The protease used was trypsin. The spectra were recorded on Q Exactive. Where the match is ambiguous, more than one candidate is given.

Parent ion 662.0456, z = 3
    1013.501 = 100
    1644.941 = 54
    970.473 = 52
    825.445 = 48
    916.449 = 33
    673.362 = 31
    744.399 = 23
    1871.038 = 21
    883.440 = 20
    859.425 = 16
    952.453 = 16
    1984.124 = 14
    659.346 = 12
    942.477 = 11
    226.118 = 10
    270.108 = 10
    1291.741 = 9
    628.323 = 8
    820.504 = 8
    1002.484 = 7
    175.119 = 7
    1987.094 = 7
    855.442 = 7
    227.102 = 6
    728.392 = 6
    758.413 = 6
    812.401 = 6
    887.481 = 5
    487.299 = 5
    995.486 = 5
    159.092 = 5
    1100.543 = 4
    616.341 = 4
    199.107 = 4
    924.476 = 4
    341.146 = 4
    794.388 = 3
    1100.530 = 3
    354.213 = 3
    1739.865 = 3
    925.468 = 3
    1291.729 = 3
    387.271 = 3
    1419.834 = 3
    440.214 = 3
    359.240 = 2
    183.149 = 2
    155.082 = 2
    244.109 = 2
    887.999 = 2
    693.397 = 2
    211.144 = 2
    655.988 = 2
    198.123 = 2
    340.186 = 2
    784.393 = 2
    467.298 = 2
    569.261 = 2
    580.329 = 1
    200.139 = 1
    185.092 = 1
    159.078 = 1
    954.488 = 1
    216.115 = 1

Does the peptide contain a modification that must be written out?
No, there is none to report.

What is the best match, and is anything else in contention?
{"IPEPQKPQLKPPEDIVR": "99%"}

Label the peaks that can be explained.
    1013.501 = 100 [none]
    1644.941 = 54 [y14]
    970.473 = 52 [none]
    825.445 = 48 [y7]
    916.449 = 33 [none]
    673.362 = 31 [none]
    744.399 = 23 [none]
    1871.038 = 21 [y16]
    883.440 = 20 [none]
    859.425 = 16 [none]
    952.453 = 16 [none]
    1984.124 = 14 [parent]
    659.346 = 12 [none]
    942.477 = 11 [none]
    226.118 = 10 [none]
    270.108 = 10 [none]
    1291.741 = 9 [y11]
    628.323 = 8 [none]
    820.504 = 8 [none]
    1002.484 = 7 [none]
    175.119 = 7 [y1]
    1987.094 = 7 [none]
    855.442 = 7 [none]
    227.102 = 6 [none]
    728.392 = 6 [y6]
    758.413 = 6 [none]
    812.401 = 6 [none]
    887.481 = 5 [none]
    487.299 = 5 [none]
    995.486 = 5 [none]
    159.092 = 5 [none]
    1100.543 = 4 [none]
    616.341 = 4 [none]
    199.107 = 4 [none]
    924.476 = 4 [none]
    341.146 = 4 [none]
    794.388 = 3 [none]
    1100.530 = 3 [none]
    354.213 = 3 [PQK internal]
    1739.865 = 3 [none]
    925.468 = 3 [none]
    1291.729 = 3 [none]
    387.271 = 3 [y3]
    1419.834 = 3 [y12]
    440.214 = 3 [none]
    359.240 = 2 [none]
    183.149 = 2 [a2]
    155.082 = 2 [none]
    244.109 = 2 [none]
    887.999 = 2 [none]
    693.397 = 2 [b6]
    211.144 = 2 [b2]
    655.988 = 2 [none]
    198.123 = 2 [none]
    340.186 = 2 [b3]
    784.393 = 2 [none]
    467.298 = 2 [KPQL internal]
    569.261 = 2 [none]
    580.329 = 1 [none]
    200.139 = 1 [none]
    185.092 = 1 [none]
    159.078 = 1 [none]
    954.488 = 1 [none]
    216.115 = 1 [none]